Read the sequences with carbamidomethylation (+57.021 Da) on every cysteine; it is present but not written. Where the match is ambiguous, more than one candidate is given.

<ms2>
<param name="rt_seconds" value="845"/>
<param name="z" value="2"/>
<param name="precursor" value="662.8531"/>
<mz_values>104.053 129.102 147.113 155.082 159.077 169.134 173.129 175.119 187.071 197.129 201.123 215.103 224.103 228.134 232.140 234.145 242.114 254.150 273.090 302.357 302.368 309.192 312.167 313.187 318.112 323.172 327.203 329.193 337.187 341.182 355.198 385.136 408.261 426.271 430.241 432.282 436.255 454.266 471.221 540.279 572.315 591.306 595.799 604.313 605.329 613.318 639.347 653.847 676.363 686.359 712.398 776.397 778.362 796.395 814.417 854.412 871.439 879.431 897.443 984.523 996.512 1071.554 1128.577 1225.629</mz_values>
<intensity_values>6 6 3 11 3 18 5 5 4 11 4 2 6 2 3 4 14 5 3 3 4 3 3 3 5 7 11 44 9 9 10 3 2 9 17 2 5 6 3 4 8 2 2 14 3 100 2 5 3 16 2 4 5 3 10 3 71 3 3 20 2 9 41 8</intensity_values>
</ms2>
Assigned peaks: -
ID: unidentified
Measured neutral mass: 1323.692 Da

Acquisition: The material is from Legionella pneumophila. Cleavage enzyme: trypsin. The spectra come from Q Exactive, and fragmentation was by HCD.